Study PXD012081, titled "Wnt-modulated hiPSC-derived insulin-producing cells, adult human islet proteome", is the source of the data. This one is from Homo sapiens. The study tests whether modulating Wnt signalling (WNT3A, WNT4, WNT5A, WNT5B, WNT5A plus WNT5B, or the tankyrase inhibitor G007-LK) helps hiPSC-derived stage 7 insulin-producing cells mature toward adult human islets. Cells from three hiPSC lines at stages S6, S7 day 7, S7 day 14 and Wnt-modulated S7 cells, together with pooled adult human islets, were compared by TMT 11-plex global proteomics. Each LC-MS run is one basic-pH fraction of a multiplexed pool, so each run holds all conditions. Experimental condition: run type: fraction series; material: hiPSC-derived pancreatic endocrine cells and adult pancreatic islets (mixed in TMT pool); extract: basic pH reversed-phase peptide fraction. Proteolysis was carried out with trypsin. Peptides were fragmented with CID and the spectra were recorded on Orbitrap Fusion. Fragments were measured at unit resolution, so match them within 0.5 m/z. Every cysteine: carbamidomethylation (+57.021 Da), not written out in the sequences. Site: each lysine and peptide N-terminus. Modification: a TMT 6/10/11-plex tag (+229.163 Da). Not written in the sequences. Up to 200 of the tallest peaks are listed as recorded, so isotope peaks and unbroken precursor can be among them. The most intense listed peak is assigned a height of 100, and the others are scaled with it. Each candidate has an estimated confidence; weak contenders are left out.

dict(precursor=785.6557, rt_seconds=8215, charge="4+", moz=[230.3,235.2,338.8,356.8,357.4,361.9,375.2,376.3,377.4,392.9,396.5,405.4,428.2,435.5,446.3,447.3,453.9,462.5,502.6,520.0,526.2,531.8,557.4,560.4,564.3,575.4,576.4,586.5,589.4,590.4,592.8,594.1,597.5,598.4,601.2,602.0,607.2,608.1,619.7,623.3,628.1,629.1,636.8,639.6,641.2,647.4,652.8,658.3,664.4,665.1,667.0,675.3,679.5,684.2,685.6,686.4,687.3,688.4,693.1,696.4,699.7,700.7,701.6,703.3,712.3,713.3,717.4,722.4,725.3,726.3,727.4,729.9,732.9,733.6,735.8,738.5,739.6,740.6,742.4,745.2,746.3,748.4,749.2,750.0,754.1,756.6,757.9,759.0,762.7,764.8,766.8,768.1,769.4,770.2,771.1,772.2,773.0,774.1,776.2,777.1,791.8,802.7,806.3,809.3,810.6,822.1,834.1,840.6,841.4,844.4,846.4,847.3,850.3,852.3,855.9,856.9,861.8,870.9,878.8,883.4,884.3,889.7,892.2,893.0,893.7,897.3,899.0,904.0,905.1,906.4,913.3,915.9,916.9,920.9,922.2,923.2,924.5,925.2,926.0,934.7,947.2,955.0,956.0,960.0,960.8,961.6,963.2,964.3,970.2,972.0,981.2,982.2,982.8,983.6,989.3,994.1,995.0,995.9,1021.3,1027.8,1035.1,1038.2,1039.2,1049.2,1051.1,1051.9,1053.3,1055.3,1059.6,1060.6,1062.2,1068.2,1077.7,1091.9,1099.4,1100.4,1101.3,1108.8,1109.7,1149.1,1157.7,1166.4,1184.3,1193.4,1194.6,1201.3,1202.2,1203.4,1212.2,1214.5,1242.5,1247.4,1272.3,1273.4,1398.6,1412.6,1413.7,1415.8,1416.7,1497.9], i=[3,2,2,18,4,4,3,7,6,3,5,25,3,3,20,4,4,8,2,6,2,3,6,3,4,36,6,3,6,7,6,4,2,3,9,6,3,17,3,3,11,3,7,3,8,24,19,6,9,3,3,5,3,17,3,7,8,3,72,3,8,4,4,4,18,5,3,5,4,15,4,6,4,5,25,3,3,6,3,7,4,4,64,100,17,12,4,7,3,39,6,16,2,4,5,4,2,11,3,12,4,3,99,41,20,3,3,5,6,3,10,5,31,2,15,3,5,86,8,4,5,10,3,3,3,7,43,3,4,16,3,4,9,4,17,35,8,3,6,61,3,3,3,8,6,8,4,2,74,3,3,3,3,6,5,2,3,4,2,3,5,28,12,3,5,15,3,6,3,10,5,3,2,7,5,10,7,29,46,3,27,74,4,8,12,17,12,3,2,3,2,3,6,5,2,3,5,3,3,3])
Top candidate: LNQSQREELGLIEQAYDNPHEALSR
Posterior probability: 99%
PTMs: only the fixed ones | Calculated mass: 3138.5897 Da | Backbone bonds with an ion: 15 of 24 | Source protein: Pre-mRNA-processing-splicing factor 8 (PRPF8, Q6P2Q9) | Organism: Homo sapiens
Assignments: 806.3 is b(12)^2+ | 870.9 is b(13)^2+ | 1166.4 is b(18)^2+ | 970.2 is b(15)^2+ | 693.1 is b(10)^2+ | 749.2 is b(11)^2+ | 934.7 is b(14)^2+ | 899.0 is b(21)^3+ | 809.3 is y(7) | 575.4 is y(5) | 923.2 is y(8) | 1108.8 is b(17)^2+ | 1038.2 is y(9) | 405.4 is y(7)^2+ | 446.3 is y(4) | 356.8 is y(6)^2+ | 712.3 is y(6) | 608.1 is b(8)^2+ | 1201.3 is y(10) | 906.4 is y(8)-NH3 | 855.9 is b(20)^3+ | 1051.9 is b(16)^2+ | 1202.2 is y(10) isotope | 1039.2 is y(9) isotope | 664.4 is b(9)^2+ | 601.2 is y(10)^2+ | 878.8 is y(15)^2+ | 576.4 is y(5) isotope | 713.3 is y(6) isotope | 447.3 is y(4) isotope | 375.2 is y(3)